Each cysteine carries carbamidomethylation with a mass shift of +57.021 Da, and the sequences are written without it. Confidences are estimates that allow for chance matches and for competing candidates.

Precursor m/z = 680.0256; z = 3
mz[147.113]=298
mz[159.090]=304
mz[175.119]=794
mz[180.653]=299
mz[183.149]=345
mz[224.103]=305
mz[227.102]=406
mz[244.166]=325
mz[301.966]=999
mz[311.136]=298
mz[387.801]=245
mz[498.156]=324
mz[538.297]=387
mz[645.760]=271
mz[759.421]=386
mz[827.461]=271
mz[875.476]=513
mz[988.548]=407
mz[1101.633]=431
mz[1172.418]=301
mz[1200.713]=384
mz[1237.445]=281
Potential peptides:
- ATSAYNTEVLLSHLSYLR (probable, 90%)
Modified residues: none
Elemental formula: C91H144N24O29
Theoretical neutral mass: 2037.0531 Da
Share of listed intensity explained: 34%
Cleavages seen: 6 of 17
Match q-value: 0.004
Neutral mass: 2037.055 Da
Explained peaks: y1 (175.119); y7 (875.476); y9 (1101.633); y8 (988.548); y4 (538.297); y10 (1200.713)

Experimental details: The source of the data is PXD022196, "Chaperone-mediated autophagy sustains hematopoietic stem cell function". Species: Mus musculus. Recorded for this sample: material: LSK cells (Lin- Sca-1+ c-Kit+ hematopoietic stem and progenitor cells); method: GeLC-MS/MS, Q Exactive HF, positive ion mode; fraction: gel band 04. Protease for the digest: trypsin.